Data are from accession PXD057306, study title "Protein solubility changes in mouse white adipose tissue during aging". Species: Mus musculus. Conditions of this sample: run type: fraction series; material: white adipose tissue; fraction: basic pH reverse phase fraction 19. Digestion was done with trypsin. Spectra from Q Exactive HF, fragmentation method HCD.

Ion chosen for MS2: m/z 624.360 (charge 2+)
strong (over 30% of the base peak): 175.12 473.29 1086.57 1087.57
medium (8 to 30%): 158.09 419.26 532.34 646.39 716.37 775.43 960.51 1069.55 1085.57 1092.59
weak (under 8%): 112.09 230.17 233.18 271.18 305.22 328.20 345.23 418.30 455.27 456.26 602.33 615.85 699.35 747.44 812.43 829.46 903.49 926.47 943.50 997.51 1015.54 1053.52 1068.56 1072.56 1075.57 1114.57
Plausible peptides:
1) [TMTpro]-NLNEQGLR	near certain
Modifications: a TMTpro tag on the N-terminus
Chemical formula: C46[13C]7H91N15[15N]2O17
Monoisotopic mass: 1246.6954 Da
Intensity explained: 40%
Backbone bonds with an ion: 7 of 7
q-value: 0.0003
Taxon: Mus musculus
Stretches of unproven order: none
Fragment matches: 112.09 Imm-R-NH3, 158.09 y1-NH3, 175.12 y1, 271.18 y2-NH3, 305.22 cleaved tag, 328.20 y3-NH3, 345.23 y3, 419.26 b1, 455.27 y4-H2O, 456.26 y4-NH3, 473.29 y4, 532.34 b2, 602.33 y5, 615.85 precursor-NH3++, 646.39 b3, 699.35 y6-NH3, 716.37 y6, 747.44 a4, 775.43 b4, 812.43 y7-NH3, 829.46 y7, 903.49 b5, 960.51 b6